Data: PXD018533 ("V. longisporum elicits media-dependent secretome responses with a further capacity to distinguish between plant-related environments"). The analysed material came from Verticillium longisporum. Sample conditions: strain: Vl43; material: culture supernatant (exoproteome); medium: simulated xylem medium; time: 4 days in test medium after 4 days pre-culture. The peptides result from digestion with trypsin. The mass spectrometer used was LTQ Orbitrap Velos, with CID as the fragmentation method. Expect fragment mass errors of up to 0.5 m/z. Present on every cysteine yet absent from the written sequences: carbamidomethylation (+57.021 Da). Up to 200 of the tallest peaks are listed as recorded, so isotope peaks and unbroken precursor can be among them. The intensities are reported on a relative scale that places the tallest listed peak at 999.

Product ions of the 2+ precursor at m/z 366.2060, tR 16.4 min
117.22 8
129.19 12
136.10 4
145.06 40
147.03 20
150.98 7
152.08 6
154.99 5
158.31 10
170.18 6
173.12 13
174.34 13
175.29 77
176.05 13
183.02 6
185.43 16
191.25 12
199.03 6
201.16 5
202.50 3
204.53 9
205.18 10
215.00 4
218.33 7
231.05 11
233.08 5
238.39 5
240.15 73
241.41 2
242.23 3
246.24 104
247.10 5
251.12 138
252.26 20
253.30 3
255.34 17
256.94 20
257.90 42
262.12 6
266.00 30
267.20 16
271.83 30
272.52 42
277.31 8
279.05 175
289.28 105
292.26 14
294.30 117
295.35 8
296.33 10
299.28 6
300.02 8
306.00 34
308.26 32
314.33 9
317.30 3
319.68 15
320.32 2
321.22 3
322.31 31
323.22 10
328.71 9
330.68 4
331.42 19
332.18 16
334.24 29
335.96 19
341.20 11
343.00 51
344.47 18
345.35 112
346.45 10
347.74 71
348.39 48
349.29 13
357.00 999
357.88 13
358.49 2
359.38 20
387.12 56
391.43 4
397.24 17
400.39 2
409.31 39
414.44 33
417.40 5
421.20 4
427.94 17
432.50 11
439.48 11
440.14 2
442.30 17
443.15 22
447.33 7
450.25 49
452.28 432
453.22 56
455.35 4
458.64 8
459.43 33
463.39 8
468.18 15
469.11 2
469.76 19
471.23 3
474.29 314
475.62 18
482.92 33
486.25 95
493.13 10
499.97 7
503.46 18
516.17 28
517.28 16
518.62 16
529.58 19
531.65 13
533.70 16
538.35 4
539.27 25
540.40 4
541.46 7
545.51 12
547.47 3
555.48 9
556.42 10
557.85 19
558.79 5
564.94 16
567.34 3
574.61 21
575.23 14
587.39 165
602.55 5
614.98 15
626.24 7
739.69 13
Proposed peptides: {"GSLEVAR": "95%"}
PTMs: none
Formula: C30H54N10O11
Error: +0.1 ppm
Matched intensity: 46%
Backbone bonds with an ion: 5 of 6
Neutral mass: 730.397 Da
Fragment matches:
175.29: y1
246.24: y2
345.35: y3
474.29: y4
587.39: y5
294.30: y5^2
145.06: b2
387.12: b4
486.25: b5
240.15: b3-18
539.27: b6-18
357.00: parent-18^2
540.40: b6-18 13C